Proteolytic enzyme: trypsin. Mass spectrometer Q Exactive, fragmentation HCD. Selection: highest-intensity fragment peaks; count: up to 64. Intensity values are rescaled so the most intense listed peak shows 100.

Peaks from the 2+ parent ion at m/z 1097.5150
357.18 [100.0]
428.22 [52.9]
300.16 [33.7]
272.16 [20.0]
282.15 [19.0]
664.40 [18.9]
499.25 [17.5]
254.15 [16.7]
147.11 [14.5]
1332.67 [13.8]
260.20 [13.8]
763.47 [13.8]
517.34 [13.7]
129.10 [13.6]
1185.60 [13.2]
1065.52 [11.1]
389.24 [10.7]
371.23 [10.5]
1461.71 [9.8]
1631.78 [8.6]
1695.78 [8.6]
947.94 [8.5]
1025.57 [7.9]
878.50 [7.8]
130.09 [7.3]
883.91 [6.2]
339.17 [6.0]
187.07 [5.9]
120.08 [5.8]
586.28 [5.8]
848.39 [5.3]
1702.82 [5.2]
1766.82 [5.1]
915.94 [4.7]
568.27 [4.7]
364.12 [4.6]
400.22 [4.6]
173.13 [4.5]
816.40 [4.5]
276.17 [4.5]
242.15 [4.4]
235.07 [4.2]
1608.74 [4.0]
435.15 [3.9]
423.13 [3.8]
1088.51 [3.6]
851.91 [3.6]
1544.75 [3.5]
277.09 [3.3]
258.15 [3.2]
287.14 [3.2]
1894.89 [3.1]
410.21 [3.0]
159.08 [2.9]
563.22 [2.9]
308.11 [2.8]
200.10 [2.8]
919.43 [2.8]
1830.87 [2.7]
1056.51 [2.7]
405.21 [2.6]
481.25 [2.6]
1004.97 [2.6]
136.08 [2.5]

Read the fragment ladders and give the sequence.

Precursor neutral mass is 2193.015 Da (m/z 1097.5150, charge state 2+).

y-ion series, C-terminus onward, starting at 19.018 (water plus a proton):
y1 147.11: +128.09 = K
y2 260.20: +113.09 = L/I
y3 389.24: +129.04 = E
y4 517.34: +128.10 = K
y5 664.40: +147.06 = F
y6 763.47: +99.07 = V
y7 878.50: +115.03 = D
y8 1025.57: +147.07 = F
y9 1185.60: +160.03 = C(+57.02)
y10 1332.67: +147.07 = F
y11 1461.71: +129.04 = E
y12 1608.74: +147.03 = M(+15.99)
y13 1695.78: +87.04 = S
y14 1766.82: +71.04 = A
y? 1894.89: +128.07 = possibly Q, or A + G
From the last y ion to the whole peptide (MH+): 299.13 = residues not identified by this step

The b ions, taken from the N-terminus, build up from a proton (1.007):
b? 187.07: +186.06 = possibly W, or A + D, or E + G
b? 300.16: +113.09 = L/I
b? 357.18: +57.02 = G
b? 428.22: +71.04 = A
b? 499.25: +71.03 = A
b? 586.28: +87.03 = S

Partial sequence: {186.06}LGAASM(ox)EFC(cam)FDVFKELK. L = Leu or Ile.

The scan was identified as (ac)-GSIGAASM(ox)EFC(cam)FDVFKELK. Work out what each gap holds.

Gap 186.06 -> (ac)-GS (186.064)
The whole peptide comes to 2193.012 Da, against 2193.015 measured.

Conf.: 0.99
Explained peaks: b4 357.18; b5 428.22; b3 300.16; a3 272.16; b3-18 282.15; y5 664.40; b6 499.25; y1 147.11; y10 1332.67; y2 260.20; y6 763.47; y4 517.34; y1-18 129.10; y9 1185.60; prec-64^2 1065.52; y3 389.24; y3-18 371.23; y11 1461.71; y13-64 1631.78; y13 1695.78; y16^2 947.94; y8 1025.57; y7 878.50; y1-17 130.09; y14^2 883.91; b4-18 339.17; b2 187.07; imm. F 120.08; b7 586.28; y13^2 848.39; y14-64 1702.82; y14 1766.82; y16-64^2 915.94; b7-18 568.27; internal SM(ox)E 364.12; a5 400.22; y13-64^2 816.40; internal FK 276.17; internal IGA 242.15; internal SM(ox) 235.07; y12 1608.74; internal ASM(ox)E 435.15; internal C(cam)FD 423.13; prec-18^2 1088.51; y14-64^2 851.91; y12-64 1544.75; internal M(ox)E 277.09; internal KE 258.15; internal GAAS 287.14; y16 1894.89; b5-18 410.21; a2 159.08; internal FC(cam) 308.11; internal GAA 200.10; y15^2 919.43; y16-64 1830.87; internal FKE 405.21